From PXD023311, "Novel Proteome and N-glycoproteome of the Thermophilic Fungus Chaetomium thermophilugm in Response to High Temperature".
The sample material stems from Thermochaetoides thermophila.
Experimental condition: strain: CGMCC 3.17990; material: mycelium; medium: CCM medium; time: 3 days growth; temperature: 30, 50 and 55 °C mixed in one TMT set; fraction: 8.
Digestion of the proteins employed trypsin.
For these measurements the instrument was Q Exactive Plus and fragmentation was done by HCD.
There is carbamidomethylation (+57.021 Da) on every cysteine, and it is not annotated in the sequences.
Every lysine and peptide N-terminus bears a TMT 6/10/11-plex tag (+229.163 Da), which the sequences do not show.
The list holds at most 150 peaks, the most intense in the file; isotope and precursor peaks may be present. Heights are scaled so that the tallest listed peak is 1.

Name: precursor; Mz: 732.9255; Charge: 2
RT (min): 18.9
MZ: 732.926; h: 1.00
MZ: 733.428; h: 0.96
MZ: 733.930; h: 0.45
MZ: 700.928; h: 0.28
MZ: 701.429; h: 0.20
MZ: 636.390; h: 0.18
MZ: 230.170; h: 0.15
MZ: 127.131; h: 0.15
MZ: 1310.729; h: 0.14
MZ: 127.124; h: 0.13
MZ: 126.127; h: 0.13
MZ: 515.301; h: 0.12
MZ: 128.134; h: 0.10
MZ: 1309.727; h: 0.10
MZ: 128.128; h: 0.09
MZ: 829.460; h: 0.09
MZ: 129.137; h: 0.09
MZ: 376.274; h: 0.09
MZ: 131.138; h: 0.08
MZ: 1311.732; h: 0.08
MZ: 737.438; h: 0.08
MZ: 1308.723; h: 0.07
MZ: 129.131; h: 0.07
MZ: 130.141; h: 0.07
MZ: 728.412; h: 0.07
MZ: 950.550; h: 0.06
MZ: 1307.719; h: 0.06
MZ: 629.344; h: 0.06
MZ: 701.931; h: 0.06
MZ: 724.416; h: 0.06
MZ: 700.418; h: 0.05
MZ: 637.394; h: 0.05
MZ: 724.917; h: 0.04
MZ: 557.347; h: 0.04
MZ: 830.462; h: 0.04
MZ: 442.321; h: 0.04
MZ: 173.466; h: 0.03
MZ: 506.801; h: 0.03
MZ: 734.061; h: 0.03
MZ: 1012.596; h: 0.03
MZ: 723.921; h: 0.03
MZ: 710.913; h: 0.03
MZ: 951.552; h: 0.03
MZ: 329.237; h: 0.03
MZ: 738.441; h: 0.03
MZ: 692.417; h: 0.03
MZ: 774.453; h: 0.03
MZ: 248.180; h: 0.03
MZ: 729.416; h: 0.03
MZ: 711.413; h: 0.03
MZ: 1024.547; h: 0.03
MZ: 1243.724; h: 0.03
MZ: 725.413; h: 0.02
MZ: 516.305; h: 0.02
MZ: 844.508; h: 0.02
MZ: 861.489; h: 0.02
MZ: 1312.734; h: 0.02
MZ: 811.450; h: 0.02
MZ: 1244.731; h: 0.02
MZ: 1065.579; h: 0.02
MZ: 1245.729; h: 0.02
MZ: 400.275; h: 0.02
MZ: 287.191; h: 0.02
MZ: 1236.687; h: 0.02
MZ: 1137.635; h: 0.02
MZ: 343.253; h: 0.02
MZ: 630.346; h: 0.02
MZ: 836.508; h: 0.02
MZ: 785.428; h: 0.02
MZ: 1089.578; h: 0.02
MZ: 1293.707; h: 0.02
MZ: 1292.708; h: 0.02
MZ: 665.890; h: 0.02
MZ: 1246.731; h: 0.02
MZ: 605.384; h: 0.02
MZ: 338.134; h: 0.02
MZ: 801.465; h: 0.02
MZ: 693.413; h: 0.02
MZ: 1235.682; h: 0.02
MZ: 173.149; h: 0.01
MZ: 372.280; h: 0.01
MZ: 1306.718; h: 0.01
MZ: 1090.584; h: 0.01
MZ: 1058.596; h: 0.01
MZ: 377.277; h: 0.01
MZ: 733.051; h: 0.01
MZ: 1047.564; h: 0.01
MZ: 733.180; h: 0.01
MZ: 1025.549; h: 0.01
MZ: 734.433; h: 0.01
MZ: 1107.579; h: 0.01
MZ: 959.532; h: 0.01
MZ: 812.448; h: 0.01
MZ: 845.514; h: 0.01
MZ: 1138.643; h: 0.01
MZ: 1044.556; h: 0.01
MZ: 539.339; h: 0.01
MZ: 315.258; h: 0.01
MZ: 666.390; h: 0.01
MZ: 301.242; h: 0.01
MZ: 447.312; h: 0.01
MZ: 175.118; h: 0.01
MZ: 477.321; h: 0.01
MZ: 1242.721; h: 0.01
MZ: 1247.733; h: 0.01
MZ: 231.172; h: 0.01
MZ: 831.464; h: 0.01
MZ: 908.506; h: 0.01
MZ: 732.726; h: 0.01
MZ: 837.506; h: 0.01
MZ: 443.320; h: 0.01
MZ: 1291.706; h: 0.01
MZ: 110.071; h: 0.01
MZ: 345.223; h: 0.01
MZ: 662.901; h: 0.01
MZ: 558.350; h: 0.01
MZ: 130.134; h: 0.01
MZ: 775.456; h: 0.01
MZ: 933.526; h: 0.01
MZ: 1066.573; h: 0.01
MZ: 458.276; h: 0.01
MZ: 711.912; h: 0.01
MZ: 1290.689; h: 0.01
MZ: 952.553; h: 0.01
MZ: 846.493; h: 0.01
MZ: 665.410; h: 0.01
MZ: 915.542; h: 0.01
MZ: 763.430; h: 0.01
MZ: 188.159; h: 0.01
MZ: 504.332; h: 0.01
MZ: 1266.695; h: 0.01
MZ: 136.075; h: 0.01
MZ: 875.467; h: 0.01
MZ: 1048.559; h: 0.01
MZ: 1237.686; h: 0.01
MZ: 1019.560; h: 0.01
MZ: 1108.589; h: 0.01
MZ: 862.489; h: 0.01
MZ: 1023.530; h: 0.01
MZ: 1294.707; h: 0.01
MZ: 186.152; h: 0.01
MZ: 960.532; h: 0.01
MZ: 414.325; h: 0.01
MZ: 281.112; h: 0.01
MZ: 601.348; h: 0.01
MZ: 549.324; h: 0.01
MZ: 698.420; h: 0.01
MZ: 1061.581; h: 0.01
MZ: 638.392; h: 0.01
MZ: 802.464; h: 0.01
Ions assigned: 376.274 y1 +K | 539.339 y2 +Y | 636.390 y3 +P | 737.438 y4 +T | 836.508 y5 +V | 950.550 y6 +N | 1065.579 y7 +D | 287.191 b1 +G | 400.275 b2 +L | 515.301 b3 +D | 629.344 b4 +N | 728.412 b5 +V | 829.460 b6 +T | 1089.578 b8 +PY | 933.526 y6-17 | 1047.564 y7-18 | 811.450 b6-18 | 908.506 b7-18 | 372.280 a2 | 601.348 a4 | 700.418 a5 | 801.465 a6 | 1061.581 a8 | 723.921 precursor-18^2 | 724.416 precursor-17^2 | 732.926 precursor^2 | 136.075 Imm-Y | 230.170 intact tag | 126.127 reporter ion | 127.124 reporter ion | 127.131 reporter ion | 128.128 reporter ion | 128.134 reporter ion | 129.131 reporter ion | 129.137 reporter ion | 130.134 reporter ion | 130.141 reporter ion | 131.138 reporter ion | 231.172 intact tag iso1 | 377.277 y1 iso1 | 516.305 b3 iso1 | 630.346 b4 iso1 | 637.394 y3 iso1 | 638.392 y3 iso2 | 724.917 precursor-17^2 iso1 | 725.413 precursor-17^2 iso2 | 729.416 b5 iso1 | 733.428 precursor^2 iso1 | 733.930 precursor^2 iso2 | 734.433 precursor^2 iso3 | 738.441 y4 iso1 | 802.464 a6 iso1 | 812.448 b6-18 iso1 | 830.462 b6 iso1 | 831.464 b6 iso2 | 837.506 y5 iso1 | 951.552 y6 iso1 | 952.553 y6 iso2 | 1048.559 y7-18 iso1 | 1066.573 y7 iso1 | 1090.584 b8 iso1
Candidate peptides:
1. GLDNVTPYK (prob. 0.99)
Elemental formula: C61[13C]8H111N13[15N]2O19 | Theoretical neutral mass: 1463.8390 Da | Explained intensity: 70% | Bonds covered: 8 of 8 | Protein match: Protein disulfide-isomerase (CTHT_0067360, G0SGS2) | Taxon: Chaetomium thermophilum | Order not shown by the fragments: none
Probably mixed in: VIYSPTEAK, charge 2, m/z 733.43; its peaks: 442.321 b2 | 447.312 y2 | 605.384 b3 | 692.417 b4 | 774.453 y5 | 861.489 y6 | 1019.560 b7 | 1024.547 y7 | 1137.635 y8